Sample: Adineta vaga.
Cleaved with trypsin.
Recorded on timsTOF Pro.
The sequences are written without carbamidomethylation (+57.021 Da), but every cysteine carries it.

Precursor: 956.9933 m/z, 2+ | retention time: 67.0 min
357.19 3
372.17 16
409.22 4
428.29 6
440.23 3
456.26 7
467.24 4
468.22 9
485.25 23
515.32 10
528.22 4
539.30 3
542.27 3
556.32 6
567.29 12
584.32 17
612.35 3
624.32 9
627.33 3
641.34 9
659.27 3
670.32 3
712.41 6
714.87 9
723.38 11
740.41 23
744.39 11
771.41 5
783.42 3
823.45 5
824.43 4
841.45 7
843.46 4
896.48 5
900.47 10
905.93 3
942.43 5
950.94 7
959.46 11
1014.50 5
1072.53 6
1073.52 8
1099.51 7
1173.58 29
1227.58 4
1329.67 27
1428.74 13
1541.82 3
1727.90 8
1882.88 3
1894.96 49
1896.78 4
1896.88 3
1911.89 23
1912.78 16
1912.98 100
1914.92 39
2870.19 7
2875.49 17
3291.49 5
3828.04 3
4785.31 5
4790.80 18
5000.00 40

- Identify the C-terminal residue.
  Lysine (K).

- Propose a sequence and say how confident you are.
  1) QGWIVGVTGDGVNDSPALK	99%

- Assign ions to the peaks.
    372.17 b3
  428.29 y4
  456.26 int. GWIV
  467.24 b4-H2O
  468.22 b4-NH3
  485.25 b4
  515.32 y5
  556.32 a5
  567.29 b5-NH3
  584.32 b5
  624.32 b6-NH3
  641.34 b6
  712.41 a7
  714.87 y15 2+
  723.38 b7-NH3
  740.41 b7
  744.39 y7
  771.41 y16 2+
  823.45 b8-H2O
  824.43 b8-NH3
  841.45 b8
  843.46 y8
  900.47 y9
  1072.53 y11
  1073.52 y11 iso1
  1173.58 y12
  1329.67 y14
  1428.74 y15
  1541.82 y16
  1727.90 y17
  1912.98 prec